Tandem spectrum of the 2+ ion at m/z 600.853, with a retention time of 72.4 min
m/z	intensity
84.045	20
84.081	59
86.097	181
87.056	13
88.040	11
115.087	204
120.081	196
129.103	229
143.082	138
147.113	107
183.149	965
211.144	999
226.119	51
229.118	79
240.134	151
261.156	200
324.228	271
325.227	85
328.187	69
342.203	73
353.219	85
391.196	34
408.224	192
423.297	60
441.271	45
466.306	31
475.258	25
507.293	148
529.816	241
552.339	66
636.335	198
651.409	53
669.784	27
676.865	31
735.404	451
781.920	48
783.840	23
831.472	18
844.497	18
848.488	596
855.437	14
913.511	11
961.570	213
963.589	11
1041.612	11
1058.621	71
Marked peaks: y_1 = 147.113, y_2 = 261.156, y_3 = 408.224, y_4 = 507.293, y_5 = 636.335, y_6 = 735.404, y_7 = 848.488, y_8 = 961.570, y_9 = 1058.621, y_9(2+) = 529.816, b_2 = 143.082, b_3 = 240.134, b_4 = 353.219, b_5 = 466.306, y_1-H2O = 129.103, y_3-NH3 = 391.196, a_2 = 115.087, int PL-CO = 183.149, int PL = 211.144, int VE = 229.118, int PLI = 324.228, int VEV = 328.187, int IVE = 342.203, int PLIV = 423.297, int IVEV = 441.271, int VEVF = 475.258, int PLIVE = 552.339, int PLIVEV = 651.409, immonium E-H2O = 84.045, immonium K-NH3 = 84.081, immonium L/I = 86.097, immonium N = 87.056, immonium F = 120.081
Peptide candidates: {"AAPLIVEVFNK": 0.99}
Elemental formula: C57H93N13O15; Calculated monoisotopic mass: 1199.6914 Da; Share of listed intensity explained: 95%; Bond coverage: 9 of 10; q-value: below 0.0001; Precursor neutral mass: 1199.691 Da; Order not fixed by the main ion series: none

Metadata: Taxon: Mus musculus. Experimental condition: material: nuclear extract; extract: GFP-trap immunoprecipitate. Enzyme used for proteolysis: trypsin. Mass spectrometer Q Exactive HF-X, fragmentation HCD.